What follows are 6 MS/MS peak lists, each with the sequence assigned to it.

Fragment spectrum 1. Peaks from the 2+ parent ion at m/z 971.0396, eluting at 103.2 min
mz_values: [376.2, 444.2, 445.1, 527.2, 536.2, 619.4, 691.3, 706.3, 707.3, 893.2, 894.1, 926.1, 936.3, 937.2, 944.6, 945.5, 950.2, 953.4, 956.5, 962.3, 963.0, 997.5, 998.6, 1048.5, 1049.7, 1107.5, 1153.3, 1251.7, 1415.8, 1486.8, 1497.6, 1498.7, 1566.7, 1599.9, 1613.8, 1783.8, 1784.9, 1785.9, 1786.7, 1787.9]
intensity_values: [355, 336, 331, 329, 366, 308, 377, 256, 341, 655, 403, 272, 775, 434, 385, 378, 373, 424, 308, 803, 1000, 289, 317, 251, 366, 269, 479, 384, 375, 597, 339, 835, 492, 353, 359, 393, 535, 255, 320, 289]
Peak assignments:
376.2: y1
527.2: b3
536.2: y2
706.3: y4
944.6: b7
962.3: precursor-H2O 2+
997.5: y6
1107.5: b8
Candidate sequences:
- [+229.1629]-LIAC[+57.0215]GSLYQGIC[+57.0215]K[+229.1629] 0.99

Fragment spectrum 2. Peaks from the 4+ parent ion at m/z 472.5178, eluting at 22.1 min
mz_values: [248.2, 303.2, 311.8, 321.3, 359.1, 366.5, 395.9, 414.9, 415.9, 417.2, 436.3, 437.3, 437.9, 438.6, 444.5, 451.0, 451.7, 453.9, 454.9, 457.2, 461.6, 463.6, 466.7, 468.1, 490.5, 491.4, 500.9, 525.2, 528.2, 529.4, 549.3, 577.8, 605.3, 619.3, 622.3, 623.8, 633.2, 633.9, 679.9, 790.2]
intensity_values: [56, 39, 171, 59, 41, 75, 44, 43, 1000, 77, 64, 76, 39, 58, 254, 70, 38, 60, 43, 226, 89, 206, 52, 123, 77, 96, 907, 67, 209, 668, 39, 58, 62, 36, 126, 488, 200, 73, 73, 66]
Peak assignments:
311.8: y5 2+
415.9: b7 2+
444.5: y8 2+ or y13 3+
468.1: precursor-H2O 4+
500.9: b9 2+
525.2: y4
529.4: y10 2+
549.3: b10 2+
622.3: y5
633.2: b12 2+
790.2: y7
Candidate sequences:
- [+229.1629]-RGGGGTDLGPPAPPRPR 0.90

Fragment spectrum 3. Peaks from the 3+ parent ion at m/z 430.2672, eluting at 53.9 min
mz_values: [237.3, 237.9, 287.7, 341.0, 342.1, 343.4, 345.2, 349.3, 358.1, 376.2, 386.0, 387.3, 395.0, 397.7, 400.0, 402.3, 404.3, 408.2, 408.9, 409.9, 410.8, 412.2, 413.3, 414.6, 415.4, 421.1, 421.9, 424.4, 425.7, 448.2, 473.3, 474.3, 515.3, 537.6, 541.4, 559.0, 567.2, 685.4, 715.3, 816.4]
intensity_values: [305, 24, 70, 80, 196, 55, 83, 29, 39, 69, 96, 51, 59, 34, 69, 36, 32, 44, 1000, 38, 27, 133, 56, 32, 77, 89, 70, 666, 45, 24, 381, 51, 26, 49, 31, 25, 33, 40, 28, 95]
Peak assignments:
237.3: y2 2+
376.2: y1
408.9: b6 2+
424.4: precursor-H2O 3+
473.3: y2
474.3: y2 13C
515.3: b3
715.3: b5
816.4: b6
Candidate sequences:
- [+229.1629]-STPSLTPK[+229.1629] 0.90

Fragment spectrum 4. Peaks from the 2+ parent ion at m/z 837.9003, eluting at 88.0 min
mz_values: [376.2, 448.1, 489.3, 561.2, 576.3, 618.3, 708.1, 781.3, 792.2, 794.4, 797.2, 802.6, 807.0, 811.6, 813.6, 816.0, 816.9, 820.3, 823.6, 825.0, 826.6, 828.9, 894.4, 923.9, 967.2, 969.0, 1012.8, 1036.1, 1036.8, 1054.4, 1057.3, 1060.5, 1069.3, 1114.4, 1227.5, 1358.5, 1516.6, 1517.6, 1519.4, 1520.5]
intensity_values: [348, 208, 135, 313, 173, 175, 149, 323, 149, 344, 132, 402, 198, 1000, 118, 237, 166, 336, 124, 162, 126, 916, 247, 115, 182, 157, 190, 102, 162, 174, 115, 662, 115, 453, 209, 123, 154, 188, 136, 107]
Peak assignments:
448.1: b2
561.2: b3
618.3: b4
708.1: y6
781.3: b5
828.9: precursor-H2O 2+
894.4: y7
1054.4: b7
1057.3: y8
1114.4: y9
1227.5: y10
1358.5: y11
Candidate sequences:
- [+229.1629]-SMLGYWSTQGC[+57.0215]R 0.99

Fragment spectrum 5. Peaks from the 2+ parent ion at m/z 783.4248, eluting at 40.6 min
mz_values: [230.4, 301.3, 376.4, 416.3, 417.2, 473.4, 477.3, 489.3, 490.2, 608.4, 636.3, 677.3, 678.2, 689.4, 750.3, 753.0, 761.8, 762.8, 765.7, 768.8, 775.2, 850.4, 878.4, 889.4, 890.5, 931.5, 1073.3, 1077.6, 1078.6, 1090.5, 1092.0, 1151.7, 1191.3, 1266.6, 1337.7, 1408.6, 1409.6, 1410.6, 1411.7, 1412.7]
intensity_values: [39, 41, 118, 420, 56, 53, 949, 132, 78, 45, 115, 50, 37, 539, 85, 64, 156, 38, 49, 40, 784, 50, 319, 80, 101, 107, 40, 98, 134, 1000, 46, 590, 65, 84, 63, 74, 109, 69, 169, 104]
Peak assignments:
376.4: y1
489.3: b3
677.3: b5
775.2: precursor-NH3 2+
889.4: y6
1077.6: y8
Candidate sequences:
- [+229.1629]-GSDSTPETSVK[+229.1629] 0.90

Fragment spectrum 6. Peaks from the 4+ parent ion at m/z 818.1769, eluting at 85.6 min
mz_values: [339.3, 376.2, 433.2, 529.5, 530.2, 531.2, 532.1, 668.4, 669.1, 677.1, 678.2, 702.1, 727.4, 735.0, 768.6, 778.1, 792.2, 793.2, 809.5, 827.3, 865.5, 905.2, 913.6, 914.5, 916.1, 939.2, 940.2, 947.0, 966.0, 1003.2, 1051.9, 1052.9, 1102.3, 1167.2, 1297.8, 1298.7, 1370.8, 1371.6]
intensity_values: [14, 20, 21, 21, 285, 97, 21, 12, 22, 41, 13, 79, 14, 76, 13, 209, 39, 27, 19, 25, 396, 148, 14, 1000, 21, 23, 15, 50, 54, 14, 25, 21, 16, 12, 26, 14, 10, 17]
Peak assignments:
433.2: y2
530.2: y3
531.2: y3 13C
677.1: y4
678.2: y4 13C
778.1: b18 3+
865.5: b20 3+
914.5: b21 3+
939.2: y6
940.2: y6 13C
1051.9: b16 2+
Candidate sequences:
- [+229.1629]-VEHINLHPELDGQEYVVEFDFPGK[+229.1629] 0.90

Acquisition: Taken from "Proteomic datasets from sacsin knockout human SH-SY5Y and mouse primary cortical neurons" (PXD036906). Source organism: Mus musculus. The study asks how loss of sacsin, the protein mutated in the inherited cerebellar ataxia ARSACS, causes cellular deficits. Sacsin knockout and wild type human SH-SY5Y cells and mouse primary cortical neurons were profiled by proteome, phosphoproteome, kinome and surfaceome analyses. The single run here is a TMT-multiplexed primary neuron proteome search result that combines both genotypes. The digest was prepared with trypsin. The method of fragmentation was CID. Low-resolution MS/MS; allow 0.5 m/z on fragment masses.